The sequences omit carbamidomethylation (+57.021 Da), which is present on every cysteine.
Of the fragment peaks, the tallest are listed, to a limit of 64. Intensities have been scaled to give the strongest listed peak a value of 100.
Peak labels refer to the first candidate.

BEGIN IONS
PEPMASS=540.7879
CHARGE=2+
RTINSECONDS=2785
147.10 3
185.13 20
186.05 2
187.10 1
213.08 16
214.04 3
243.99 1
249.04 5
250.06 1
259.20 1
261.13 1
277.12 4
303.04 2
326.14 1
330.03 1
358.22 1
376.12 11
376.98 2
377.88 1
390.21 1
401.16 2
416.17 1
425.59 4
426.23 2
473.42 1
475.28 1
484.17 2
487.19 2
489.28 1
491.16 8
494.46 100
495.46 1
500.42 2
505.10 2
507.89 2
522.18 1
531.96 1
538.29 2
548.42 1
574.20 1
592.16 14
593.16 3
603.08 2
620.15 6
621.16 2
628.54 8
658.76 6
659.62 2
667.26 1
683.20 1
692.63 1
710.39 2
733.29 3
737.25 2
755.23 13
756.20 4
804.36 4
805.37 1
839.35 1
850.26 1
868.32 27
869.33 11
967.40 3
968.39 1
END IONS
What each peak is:
- y4, 376.12
- y5 +D, 491.16
- y6 +T, 592.16
- y7 +Y, 755.23
- y8 +I, 868.32
- y9 +V, 967.40
- y9(2+), 484.17
- b2 +IV, 213.08
- y8-H2O(2+), 425.59
- a2, 185.13
- y4 isotope, 376.98
- y6 isotope, 593.16
- y7 isotope, 756.20
- y8 isotope, 869.33
- y9 isotope, 968.39
Putative peptide: IVIYTDGGSR (99%)
Modifications: none
Calculated mass: 1079.5611 Da
Backbone bonds with an ion: 6 of 9
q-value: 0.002
Protein match: Ribonuclease HI (rnhA, D6GSG0)
Residues: 4-13
Species: Filifactor alocis
Neutral mass: 1079.561 Da

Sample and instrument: The sample under study is from Filifactor alocis. Plate-grown cells (FAA, anaerobic, 3 days) suspended in PBS, digested with PreOmics iST kit; nano-LC C18 (EASY-Spray) 110 min gradient, Orbitrap Fusion DDA, HCD ion trap MS/MS; pooled reference sample for Progenesis label-free quantification. Recorded for this sample: material: cells; medium: fastidious anaerobe agar; time: 3 days; extract: tryptic digest (PreOmics iST). Peptides were produced with trypsin as the protease. The spectra come from Orbitrap Fusion, and fragmentation was by HCD. Fragment tolerance: 0.5 m/z.